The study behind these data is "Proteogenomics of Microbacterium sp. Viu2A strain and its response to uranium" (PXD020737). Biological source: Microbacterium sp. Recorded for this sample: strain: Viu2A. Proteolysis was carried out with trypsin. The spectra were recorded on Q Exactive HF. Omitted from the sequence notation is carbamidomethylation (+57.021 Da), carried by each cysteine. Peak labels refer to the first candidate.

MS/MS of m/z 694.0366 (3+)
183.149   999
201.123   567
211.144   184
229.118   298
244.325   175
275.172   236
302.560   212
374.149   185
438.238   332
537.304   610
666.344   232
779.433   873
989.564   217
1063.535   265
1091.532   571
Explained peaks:
* 275.17 = y3
* 438.24 = y4
* 537.30 = y5
* 666.34 = y6
* 779.43 = y7
* 989.56 = y9
* 229.12 = b2
* 1091.53 = b9
* 201.12 = a2
* 183.15 = PI-CO internal
* 211.14 = PI internal
Proposed sequence: LDIYERETAPILEVYGAK
Chance of being right: 0.90
Also possible: nothing close
Formula: C95H150N22O30 | Theoretical neutral mass: 2079.0888 Da | Precursor error: -0.4 ppm | Matched intensity: 86% | Bonds covered: 7 of 17 | Precursor neutral mass: 2079.088 Da | Residues whose order the peaks leave open: L1-D2, I3-A9, P10-I11, G16-K18